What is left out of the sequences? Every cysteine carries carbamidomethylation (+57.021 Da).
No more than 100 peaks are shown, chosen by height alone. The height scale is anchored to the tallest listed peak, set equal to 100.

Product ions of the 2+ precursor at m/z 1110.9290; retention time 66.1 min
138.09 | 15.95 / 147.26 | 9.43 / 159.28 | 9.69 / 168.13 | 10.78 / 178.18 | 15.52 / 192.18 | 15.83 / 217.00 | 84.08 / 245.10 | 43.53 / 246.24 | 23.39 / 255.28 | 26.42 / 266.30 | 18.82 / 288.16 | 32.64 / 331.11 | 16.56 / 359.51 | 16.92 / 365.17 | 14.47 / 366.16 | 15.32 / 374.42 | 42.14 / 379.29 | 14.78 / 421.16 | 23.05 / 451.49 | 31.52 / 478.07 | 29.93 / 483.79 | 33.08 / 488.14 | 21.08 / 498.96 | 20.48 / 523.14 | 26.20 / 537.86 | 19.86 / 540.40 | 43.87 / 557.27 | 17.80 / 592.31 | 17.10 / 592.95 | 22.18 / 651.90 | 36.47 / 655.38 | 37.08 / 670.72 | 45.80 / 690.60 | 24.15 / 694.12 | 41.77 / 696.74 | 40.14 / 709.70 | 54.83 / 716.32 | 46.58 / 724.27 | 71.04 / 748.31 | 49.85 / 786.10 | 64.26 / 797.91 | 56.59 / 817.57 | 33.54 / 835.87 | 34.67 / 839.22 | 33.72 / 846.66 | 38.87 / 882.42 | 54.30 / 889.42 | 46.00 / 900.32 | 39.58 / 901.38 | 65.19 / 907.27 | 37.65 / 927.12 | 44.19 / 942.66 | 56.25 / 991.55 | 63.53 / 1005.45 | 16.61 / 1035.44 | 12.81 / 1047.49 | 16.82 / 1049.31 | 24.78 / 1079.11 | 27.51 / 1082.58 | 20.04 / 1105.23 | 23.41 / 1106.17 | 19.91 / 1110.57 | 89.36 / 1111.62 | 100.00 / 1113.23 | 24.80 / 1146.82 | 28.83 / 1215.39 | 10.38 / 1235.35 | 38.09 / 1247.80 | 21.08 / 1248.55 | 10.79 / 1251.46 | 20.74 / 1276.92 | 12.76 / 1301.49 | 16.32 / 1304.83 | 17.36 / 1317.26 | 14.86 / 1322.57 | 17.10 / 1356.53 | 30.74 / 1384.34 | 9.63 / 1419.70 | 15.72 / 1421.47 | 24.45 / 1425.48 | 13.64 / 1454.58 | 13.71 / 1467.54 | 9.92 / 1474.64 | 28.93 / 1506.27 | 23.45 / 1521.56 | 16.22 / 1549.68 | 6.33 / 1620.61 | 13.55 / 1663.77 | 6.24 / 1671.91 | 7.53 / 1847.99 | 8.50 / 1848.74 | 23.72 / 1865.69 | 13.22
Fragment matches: 421.16 -> y3 | 478.07 -> y4 | 900.32 -> y7 | 1113.23 -> y9 | 557.27 -> y9^2 | 1549.68 -> y12 | 1620.61 -> y13 | 245.10 -> b2 | 374.42 -> b3 | 655.38 -> b6-17 | 217.00 -> a2
Likeliest peptide: MIEINAECM[Oxidation]NVCDM[Oxidation]GMDR, 85%
PTMs: oxidation on M9 and oxidation on M14
Chemical formula: C84H141N25O33S6
Theoretical neutral mass: 2219.8448 Da
Protein match: Beta-crystallin B1 (crybb1l1, E7F8M1)
Residues: 44-61
Organism: Danio rerio
Stretches of unproven order: M1-I2, I4-N5, E7-M9, N10-V11, C12-M14, M16-R18

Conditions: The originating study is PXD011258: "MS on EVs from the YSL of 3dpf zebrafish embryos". Sample from Danio rerio. Conditions of this sample: material: extracellular vesicles. Cleaved with trypsin. The instrument was LTQ Orbitrap, and the fragmentation method was HCD. Fragment tolerance: 0.5 m/z.